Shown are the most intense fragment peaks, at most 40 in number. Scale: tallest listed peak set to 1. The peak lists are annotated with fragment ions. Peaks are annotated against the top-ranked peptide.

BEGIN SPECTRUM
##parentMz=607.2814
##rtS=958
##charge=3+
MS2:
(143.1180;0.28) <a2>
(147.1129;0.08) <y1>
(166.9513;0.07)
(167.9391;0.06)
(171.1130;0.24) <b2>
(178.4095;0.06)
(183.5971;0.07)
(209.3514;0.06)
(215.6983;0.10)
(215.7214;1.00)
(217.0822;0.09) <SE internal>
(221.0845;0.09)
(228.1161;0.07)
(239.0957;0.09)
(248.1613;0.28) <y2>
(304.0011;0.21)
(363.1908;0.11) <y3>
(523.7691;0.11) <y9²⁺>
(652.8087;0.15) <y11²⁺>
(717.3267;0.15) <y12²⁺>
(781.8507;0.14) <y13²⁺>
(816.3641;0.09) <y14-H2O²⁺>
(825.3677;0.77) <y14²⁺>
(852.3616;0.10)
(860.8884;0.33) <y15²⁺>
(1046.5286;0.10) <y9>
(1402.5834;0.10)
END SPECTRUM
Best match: VASEEEEPRQSSQDTK, confident, 99%
Precursor error: -0.4 ppm
Cleavages seen: 9 of 15
Source protein: RCSD domain containing 1 (RCSD1, A0AAA9TXA5)
Protein positions: 320-335
Taxon: Bos taurus
Order taken from the database: P8-Q13

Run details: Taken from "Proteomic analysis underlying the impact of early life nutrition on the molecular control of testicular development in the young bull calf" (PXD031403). The sample under study is from Bos taurus. The protease used was trypsin. MS2 spectra: HCD, acquired on Q Exactive.